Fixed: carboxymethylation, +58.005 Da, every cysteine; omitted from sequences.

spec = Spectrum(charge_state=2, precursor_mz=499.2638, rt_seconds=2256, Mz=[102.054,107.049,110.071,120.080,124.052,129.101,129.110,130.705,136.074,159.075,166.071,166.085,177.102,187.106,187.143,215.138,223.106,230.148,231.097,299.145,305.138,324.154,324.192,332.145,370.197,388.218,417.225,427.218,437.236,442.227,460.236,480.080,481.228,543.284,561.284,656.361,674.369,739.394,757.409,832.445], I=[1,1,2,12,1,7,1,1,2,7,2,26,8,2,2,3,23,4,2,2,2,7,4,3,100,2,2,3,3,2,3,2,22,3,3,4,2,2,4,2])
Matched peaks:
166.085: y1 +F
223.106: y2 +G
324.154: y3 +T
437.236: y4 +I
230.148: b2 +TK
460.236: b4 +TE
561.284: b5 +T
674.369: b6 +I
832.445: b8 +TG
442.227: b4-H2O
656.361: b6-H2O
757.409: b7-H2O
332.145: internal TET
102.054: imm E
120.080: imm F
Potential peptides:
- TKTETITGF [99%]
Mods: none
Elemental formula: C44H72N10O16
Theoretical neutral mass: 996.5128 Da
Intensity explained: 35%
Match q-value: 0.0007
Neutral mass: 996.513 Da
Order not shown by the fragments: T1-K2, T3-E4

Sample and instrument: The sample material stems from Homo sapiens. Experimental condition: strain: adipose-derived mesenchymal stromal cells; material: conditioned medium; treatment: none (resting); extract: proteins retained on 3 kDa filter. The sample was digested using trypsin. Instrument: Orbitrap Fusion.